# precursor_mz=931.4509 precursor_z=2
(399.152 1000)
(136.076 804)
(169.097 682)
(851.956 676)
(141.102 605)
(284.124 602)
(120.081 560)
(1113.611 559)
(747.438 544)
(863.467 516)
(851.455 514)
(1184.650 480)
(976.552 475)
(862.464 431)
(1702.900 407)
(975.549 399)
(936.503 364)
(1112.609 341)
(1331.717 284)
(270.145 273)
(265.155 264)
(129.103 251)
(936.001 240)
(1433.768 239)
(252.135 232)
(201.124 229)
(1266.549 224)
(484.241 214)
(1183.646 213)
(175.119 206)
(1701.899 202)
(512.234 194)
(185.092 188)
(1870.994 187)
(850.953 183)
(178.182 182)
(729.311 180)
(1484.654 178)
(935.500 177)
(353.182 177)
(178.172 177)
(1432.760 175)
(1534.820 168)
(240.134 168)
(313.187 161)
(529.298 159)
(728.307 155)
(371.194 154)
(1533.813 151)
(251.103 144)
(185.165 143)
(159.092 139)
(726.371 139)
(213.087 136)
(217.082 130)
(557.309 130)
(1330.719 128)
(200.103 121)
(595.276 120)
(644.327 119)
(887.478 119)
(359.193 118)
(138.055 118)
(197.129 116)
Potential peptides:
1. SKDVVDYSEENFAIVF | fair, 80%
Fragment assignments: 120.081 [immonium F], 136.076 [immonium Y], 265.155 [y_2], 512.234 [b_9++], 529.298 [b_5], 644.327 [b_6], 1266.549 [b_11], 1484.654 [b_13]

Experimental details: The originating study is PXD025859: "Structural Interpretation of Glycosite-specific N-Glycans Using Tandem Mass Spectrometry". Experimental condition: organism: Mus musculus; material: brain; treatment: hexosaminidase. The peptides result from digestion with trypsin. Peptides were fragmented with HCD and the spectra were recorded on Orbitrap Fusion Lumos.